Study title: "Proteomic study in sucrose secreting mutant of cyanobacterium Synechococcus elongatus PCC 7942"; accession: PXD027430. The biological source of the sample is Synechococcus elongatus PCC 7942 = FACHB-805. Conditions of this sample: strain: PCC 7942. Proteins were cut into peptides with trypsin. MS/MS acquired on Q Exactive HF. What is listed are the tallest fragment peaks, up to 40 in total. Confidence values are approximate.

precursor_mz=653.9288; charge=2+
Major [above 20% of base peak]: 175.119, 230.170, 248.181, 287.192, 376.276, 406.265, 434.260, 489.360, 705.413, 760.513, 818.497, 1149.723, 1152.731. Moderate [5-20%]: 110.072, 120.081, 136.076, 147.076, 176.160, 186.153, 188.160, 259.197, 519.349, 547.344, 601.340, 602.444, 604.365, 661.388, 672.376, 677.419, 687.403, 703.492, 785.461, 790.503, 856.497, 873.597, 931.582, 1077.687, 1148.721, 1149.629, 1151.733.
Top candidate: [TMT6plex]-GFLGTILK[TMT6plex] (confidence 0.99)
Chemical formula: C57[13C]8H109N11[15N]2O14
Calculated mass: 1305.8426 Da
Intensity explained: 65%
Bond coverage: 7 of 7
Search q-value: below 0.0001
Protein match: DUF1400 domain-containing protein (Synpcc7942_2609, Q31JY0)
Fragment assignments:
ion	m/z
imm(F)	120.081
cleaved tag	230.170
a1	259.197
b1	287.192
y1	376.276
a2	406.265
b2	434.260
y2	489.360
a3	519.349
b3	547.344
y3	602.444
b4	604.365
a5	677.419
b5-H2O	687.403
y4	703.492
b5	705.413
y5	760.513
a6	790.503
b6	818.497
y6	873.597
b7	931.582
Probable second peptide in the scan: [TMT6plex]-IEEAIAYLR, 2+, precursor 653.88. Ions: y1 175.119, b3 601.340, b4 672.376, b5 785.461, b6 856.497